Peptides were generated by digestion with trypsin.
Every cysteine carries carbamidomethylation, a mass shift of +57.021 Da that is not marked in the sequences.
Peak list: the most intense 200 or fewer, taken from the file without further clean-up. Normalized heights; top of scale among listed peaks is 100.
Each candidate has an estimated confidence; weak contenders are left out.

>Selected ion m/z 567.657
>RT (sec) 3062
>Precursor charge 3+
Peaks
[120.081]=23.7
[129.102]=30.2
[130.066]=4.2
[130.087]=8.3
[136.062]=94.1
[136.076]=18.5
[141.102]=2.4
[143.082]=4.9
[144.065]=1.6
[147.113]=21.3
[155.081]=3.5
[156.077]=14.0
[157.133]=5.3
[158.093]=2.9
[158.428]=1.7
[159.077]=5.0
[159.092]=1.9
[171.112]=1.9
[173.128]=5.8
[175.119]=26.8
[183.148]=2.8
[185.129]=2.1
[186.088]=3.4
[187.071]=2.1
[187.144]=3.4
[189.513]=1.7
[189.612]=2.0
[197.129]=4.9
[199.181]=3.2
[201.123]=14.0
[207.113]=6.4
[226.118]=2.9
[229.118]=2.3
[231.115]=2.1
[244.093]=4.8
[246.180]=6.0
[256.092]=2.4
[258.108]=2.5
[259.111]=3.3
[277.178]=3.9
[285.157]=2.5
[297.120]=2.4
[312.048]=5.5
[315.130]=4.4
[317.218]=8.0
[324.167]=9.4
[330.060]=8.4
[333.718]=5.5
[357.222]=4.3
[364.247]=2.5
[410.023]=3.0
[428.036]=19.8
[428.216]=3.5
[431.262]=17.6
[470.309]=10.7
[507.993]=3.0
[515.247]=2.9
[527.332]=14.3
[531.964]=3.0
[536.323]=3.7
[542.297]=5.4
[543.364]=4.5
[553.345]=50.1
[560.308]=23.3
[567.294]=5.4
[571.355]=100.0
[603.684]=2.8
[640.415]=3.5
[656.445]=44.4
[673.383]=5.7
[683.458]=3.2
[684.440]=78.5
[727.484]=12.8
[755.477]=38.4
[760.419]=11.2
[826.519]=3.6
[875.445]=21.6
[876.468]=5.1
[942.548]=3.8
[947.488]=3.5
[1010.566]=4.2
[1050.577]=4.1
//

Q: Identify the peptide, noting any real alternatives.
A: RVTITIAADSIENAVK - 99%

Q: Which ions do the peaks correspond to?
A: 120.081 is b2-17^2, 129.102 is y1-18, 130.087 is y1-17, 143.082 is internal-AA, 147.113 is y1, 157.133 is internal-IA-28, 158.093 is internal-NA-28, 159.077 is internal-AD-28, 171.112 is internal-AV, 173.128 is internal-VT-28, 185.129 is internal-IA, 186.088 is internal-NA, 187.071 is internal-AD, 201.123 is internal-VT, 244.093 is internal-EN, 246.180 is y2, 258.108 is internal-AAD, 277.178 is b5-18^2, 285.157 is internal-NAV, 297.120 is internal-ENA-18, 315.130 is internal-ENA, 317.218 is y3, 333.718 is b6-18^2, 357.222 is b3, 428.216 is internal-IENA, 431.262 is y4, 470.309 is b4, 542.297 is y5-18, 543.364 is a5, 553.345 is b5-18, 560.308 is y5, 571.355 is b5, 656.445 is a6, 673.383 is y6, 684.440 is b6, 727.484 is a7, 755.477 is b7, 760.419 is y7, 826.519 is b8, 875.445 is y8, 1010.566 is b10-18

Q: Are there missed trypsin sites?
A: The sequence shows 1: after R1.

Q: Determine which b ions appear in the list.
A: b3, b4, b5, b6, b7 and b8.

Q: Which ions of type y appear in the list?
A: y1, y2, y3, y4, y5, y6, y7 and y8.